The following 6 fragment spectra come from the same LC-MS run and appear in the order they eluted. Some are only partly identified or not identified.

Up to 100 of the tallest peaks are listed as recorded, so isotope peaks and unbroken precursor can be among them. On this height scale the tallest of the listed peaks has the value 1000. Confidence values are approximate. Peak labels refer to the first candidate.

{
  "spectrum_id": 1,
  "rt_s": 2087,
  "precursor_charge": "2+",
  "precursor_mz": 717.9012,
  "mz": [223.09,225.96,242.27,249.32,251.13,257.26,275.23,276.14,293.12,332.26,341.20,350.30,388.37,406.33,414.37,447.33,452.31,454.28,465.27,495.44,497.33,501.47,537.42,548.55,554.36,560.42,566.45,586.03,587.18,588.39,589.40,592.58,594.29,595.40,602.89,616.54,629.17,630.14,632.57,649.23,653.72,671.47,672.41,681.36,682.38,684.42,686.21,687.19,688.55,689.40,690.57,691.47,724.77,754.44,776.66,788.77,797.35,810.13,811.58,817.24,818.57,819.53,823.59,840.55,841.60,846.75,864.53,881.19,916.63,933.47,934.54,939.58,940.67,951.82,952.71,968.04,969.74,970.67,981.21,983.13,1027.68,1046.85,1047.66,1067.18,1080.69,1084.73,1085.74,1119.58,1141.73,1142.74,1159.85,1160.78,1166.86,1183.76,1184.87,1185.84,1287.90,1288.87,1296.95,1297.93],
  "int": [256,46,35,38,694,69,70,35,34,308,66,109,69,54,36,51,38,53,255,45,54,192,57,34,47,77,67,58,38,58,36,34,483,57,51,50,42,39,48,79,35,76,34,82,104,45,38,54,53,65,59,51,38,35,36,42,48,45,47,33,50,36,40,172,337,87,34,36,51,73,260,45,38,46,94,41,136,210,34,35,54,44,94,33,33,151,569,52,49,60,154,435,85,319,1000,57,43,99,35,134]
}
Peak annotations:
- 275.23: y2 +KK
- 388.37: y3 +I
- 501.47: y4 +L
- 616.54: y5 +N(+0.98)
- 841.60: y7 +PQ
- 970.67: y8 +E
- 1085.74: y9 +D
- 1184.87: y10 +V
- 1297.93: y11 +L
- 251.13: b2 +HL
- 350.30: b3 +V
- 465.27: b4 +D
- 594.29: b5 +E
- 934.54: b8 +PQN(+0.98)
- 1047.66: b9 +L
- 1160.78: b10 +I
- 1288.87: b11 +K
- 257.26: y2-H2O
- 952.71: y8-H2O
- 1166.86: y10-H2O
- 332.26: b3-H2O
- 447.33: b4-H2O
- 916.63: b8-H2O
- 1142.74: b10-H2O
- 223.09: a2
- 566.45: a5
- 595.40: b5 isotope
- 1185.84: y10 isotope
Candidate peptides: {"HLVDEPQN(+0.98)LIKK": "99%"}
Modified residues: deamidation on N8 | Precursor neutral mass: 1433.788 Da | Stretches of unproven order: P6-Q7

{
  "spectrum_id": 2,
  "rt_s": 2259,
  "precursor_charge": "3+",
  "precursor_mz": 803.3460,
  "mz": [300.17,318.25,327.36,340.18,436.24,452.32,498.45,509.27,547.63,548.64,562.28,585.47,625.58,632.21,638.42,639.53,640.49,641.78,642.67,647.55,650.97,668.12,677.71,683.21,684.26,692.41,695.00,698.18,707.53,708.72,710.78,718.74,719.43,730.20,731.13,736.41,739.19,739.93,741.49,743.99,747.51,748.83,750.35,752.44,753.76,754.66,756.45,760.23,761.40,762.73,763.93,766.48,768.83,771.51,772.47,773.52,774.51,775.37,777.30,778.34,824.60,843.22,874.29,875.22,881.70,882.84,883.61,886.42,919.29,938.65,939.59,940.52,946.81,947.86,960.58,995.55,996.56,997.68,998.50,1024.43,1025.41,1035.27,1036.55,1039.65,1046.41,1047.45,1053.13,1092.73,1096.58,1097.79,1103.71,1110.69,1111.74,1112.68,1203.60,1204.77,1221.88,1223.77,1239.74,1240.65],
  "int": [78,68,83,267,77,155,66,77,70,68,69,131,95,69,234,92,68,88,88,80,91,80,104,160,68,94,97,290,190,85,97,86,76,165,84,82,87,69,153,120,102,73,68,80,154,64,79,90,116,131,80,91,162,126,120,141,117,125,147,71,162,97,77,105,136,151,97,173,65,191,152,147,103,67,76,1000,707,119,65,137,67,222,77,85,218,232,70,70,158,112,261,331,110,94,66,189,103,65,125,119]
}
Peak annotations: none made
Candidate peptides: no confident match
Precursor neutral mass: 2407.016 Da

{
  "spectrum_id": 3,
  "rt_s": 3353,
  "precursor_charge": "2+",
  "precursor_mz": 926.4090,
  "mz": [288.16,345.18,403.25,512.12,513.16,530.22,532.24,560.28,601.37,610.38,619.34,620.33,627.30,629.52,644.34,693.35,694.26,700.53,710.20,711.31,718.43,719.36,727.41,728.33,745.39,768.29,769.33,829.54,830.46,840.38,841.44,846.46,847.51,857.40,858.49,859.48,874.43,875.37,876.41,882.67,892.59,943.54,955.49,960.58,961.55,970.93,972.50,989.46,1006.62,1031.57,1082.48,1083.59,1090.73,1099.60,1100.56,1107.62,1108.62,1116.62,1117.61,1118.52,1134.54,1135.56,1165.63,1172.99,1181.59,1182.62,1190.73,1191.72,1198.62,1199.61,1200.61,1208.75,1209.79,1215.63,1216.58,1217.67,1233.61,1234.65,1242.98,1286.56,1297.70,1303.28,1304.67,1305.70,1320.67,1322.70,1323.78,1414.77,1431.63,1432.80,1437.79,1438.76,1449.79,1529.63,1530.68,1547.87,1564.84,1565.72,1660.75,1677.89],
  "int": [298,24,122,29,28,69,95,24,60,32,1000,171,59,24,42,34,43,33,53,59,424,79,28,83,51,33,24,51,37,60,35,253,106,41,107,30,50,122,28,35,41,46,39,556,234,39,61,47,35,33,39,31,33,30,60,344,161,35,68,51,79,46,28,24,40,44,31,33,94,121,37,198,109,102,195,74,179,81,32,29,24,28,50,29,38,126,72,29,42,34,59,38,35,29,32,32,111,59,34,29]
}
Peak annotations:
- 288.16: y2 +LR
- 403.25: y3 +D
- 532.24: y4 +E
- 619.34: y5 +S
- 718.43: y6 +V
- 846.46: y7 +Q
- 960.58: y8 +N
- 1107.62: y9 +F
- 1208.75: y10 +T
- 1322.70: y11 +N
- 1437.79: y12 +D
- 530.22: b5
- 644.34: b6 +N
- 745.39: b7 +T
- 1134.54: b10 +FNQ
- 1233.61: b11 +V
- 1320.67: b12 +S
- 1449.79: b13 +E
- 1564.84: b14 +D
- 1677.89: b15 +L
- 601.37: y5-H2O
- 829.54: y7-NH3
- 943.54: y8-NH3
- 1190.73: y10-H2O
- 1191.72: y10-NH3
- 1304.67: y11-H2O
- 627.30: b6-NH3
- 727.41: b7-H2O
- 728.33: b7-NH3
- 874.43: b8-H2O
- 875.37: b8-NH3
- 989.46: b9-NH3
- 1215.63: b11-H2O
- 1216.58: b11-NH3
- 1431.63: b13-H2O
- 1660.75: b15-NH3
- 620.33: y5 isotope
- 847.51: y7 isotope
- 876.41: b8-NH3 isotope
- 961.55: y8 isotope
- 1108.62: y9 isotope
- 1135.56: b10 isotope
- 1209.79: y10 isotope
- 1217.67: b11-NH3 isotope
- 1234.65: b11 isotope
- 1323.78: y11 isotope
- 1432.80: b13-H2O isotope
- 1438.76: y12 isotope
- 1565.72: b14 isotope
Candidate peptides: {"AN(+0.98)NNDNTFNQVSEDLR": "45%", "ANN(+0.98)NDNTFNQVSEDLR": "35%", "ANNN(+0.98)DNTFNQVSEDLR": "15%"}
Same sequence; the site is what is uncertain.
Precursor neutral mass: 1850.803 Da

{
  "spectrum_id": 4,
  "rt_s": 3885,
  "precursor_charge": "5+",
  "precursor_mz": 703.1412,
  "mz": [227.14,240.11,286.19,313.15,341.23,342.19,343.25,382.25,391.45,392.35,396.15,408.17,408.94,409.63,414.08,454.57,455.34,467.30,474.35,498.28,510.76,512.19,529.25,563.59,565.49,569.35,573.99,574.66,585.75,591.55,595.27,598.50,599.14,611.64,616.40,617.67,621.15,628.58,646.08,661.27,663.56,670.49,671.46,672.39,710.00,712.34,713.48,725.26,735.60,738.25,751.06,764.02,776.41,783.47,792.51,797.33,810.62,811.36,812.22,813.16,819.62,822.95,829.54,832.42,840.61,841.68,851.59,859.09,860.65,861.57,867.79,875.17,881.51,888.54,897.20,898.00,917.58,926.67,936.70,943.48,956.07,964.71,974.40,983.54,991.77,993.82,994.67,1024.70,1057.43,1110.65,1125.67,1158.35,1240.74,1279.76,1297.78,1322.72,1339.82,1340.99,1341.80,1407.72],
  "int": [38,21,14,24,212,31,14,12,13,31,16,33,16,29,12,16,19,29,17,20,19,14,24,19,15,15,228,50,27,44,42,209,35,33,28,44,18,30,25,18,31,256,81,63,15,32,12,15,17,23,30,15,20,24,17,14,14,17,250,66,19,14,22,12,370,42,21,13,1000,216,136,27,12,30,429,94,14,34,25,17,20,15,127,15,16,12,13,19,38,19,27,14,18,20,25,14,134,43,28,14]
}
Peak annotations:
- 1125.67: y9
- 812.22: y14²⁺
- 860.65: y15²⁺ +P
- 573.99: y15³⁺
- 974.40: y17²⁺ +NL
- 498.28: b4
- 712.34: b6 +AE(+14.02)
- 1339.82: b12
- 670.49: b12²⁺
- 840.61: b15²⁺ +PEN
- 897.20: b16²⁺ +L
- 598.50: b16³⁺
- 713.48: b6 isotope
- 1340.99: b12 isotope
Candidate peptides: {"SHC(+57.02)IAE(+14.02)VDKDAVPENLPPLTADFAEDKEVC(+57.02)K": "45%", "SHC(+57.02)IAEVD(+14.02)KDAVPENLPPLTADFAEDKEVC(+57.02)K": "20%", "SHC(+57.02)IAEVDKD(+14.02)AVPENLPPLTADFAEDKEVC(+57.02)K": "10%", "SHC(+57.02)IAEVDK(+14.02)DAVPENLPPLTADFAEDKEVC(+57.02)K": "10%"}
Same sequence; the site is what is uncertain.
Precursor neutral mass: 3510.670 Da

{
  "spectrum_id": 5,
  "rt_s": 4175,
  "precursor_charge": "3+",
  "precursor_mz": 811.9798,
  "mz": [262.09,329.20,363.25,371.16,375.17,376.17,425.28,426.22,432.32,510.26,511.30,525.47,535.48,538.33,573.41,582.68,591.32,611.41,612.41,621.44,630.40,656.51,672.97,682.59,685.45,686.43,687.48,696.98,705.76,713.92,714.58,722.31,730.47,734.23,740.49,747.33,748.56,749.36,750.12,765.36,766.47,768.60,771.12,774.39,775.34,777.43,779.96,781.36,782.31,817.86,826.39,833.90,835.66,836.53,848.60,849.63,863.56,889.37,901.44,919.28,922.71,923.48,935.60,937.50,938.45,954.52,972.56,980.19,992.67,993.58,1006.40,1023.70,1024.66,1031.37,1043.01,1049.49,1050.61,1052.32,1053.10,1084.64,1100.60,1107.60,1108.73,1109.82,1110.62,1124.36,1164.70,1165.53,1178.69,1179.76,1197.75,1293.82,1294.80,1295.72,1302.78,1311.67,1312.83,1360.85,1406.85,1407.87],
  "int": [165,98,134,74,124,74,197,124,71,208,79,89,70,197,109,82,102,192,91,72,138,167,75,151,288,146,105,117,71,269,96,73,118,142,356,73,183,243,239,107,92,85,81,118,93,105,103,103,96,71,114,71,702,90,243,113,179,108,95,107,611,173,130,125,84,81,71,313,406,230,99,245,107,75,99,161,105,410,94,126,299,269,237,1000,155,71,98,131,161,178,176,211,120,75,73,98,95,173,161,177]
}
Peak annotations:
- 363.25: y3 +STR
- 510.26: y4 +F
- 611.41: y5 +T
- 748.56: y6 +H
- 863.56: y7 +D
- 1049.49: y8 +W
- 525.47: y8²⁺
- 1164.70: y9 +D
- 1311.67: y10 +F
- 656.51: y10²⁺
- 713.92: y11²⁺ +D
- 749.36: y12²⁺ +A
- 835.66: y14²⁺ +GD
- 922.71: y15²⁺ +C(+71.04)
- 980.19: y16²⁺ +D
- 1023.70: y17²⁺ +S
- 1052.32: y18²⁺ +G
- 1109.82: y19²⁺ +D
- 591.32: b6
- 765.36: b7 +C(+71.04)
- 937.50: b9 +GD
- 730.47: y6-H2O
- 371.16: b4-H2O
- 747.33: b7-H2O
- 919.28: b9-H2O
- 511.30: y4 isotope
- 612.41: y5 isotope
- 938.45: b9 isotope
- 1050.61: y8 isotope
- 1312.83: y10 isotope
Candidate peptides: {"SEDGSDC(+71.04)GDADFDWDHTFSTR": "90%"}
Modified residues: propionamide on C7 | Precursor neutral mass: 2432.918 Da | Stretches of unproven order: S1-E2, G8-D9, S19-R21

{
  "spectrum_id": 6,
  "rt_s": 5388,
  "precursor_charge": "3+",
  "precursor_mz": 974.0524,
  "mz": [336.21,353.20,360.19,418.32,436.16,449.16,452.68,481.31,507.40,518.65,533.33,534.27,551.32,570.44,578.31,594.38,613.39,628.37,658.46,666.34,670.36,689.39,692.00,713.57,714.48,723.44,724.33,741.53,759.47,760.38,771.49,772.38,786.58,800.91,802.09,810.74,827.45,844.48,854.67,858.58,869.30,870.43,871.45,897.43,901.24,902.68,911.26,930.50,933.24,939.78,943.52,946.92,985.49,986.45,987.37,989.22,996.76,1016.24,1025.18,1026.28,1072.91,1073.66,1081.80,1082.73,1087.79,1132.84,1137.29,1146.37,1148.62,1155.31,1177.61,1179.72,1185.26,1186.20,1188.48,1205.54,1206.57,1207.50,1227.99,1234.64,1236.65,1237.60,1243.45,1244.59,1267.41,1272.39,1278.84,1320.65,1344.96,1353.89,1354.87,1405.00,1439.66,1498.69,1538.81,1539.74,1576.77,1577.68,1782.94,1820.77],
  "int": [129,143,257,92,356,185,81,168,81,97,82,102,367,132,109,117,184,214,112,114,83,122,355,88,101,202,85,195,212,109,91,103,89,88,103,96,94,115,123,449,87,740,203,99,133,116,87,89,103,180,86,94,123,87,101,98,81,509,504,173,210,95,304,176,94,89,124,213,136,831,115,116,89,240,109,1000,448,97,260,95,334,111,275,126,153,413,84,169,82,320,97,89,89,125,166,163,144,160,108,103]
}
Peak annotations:
- 436.16: y4
- 551.32: y5 +D
- 666.34: y6 +D
- 723.44: y7 +G
- 870.43: y8 +F
- 985.49: y9 +D
- 1148.62: y10 +Y
- 1205.54: y11 +G
- 1320.65: y12 +D
- 1538.81: y14 +AF
- 827.45: y15²⁺ +D
- 996.76: y19²⁺
- 1025.18: y20²⁺ +G
- 1081.80: y21²⁺ +I
- 1155.31: y22²⁺ +F
- 1236.65: y23²⁺ +Y
- 1272.39: y24²⁺ +A
- 1353.89: y25²⁺ +Y
- 759.47: b6
- 692.00: b13²⁺
- 800.91: b15²⁺ +AF
- 858.58: b16²⁺ +D
- 533.33: y5-H2O
- 534.27: y5-NH3
- 1188.48: y11-NH3
- 594.38: b5-H2O
- 724.33: y7 isotope
- 760.38: b6 isotope
- 871.45: y8 isotope
- 986.45: y9 isotope
- 1206.57: y11 isotope
- 1539.74: y14 isotope
Candidate peptides: {"LTYAYFIGGDAGDAFDGYDFGDDSSDK with a calcium ion in place of two protons (+37.947 Da); the site is not settled": "90%"}
Precursor neutral mass: 2919.135 Da

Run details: Species sampled: Ovis aries. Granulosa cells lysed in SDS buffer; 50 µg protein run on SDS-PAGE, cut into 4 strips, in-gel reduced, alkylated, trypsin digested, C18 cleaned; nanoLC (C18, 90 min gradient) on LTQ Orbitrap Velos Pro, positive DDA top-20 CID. Recorded for this sample: strain: Ile-de-France; material: granulosa cells from preovulatory follicles; fraction: gel band 2. The digest was prepared with trypsin. The instrument in this experiment was LTQ Orbitrap Velos. MS2 resolution: low (0.5 m/z tolerance).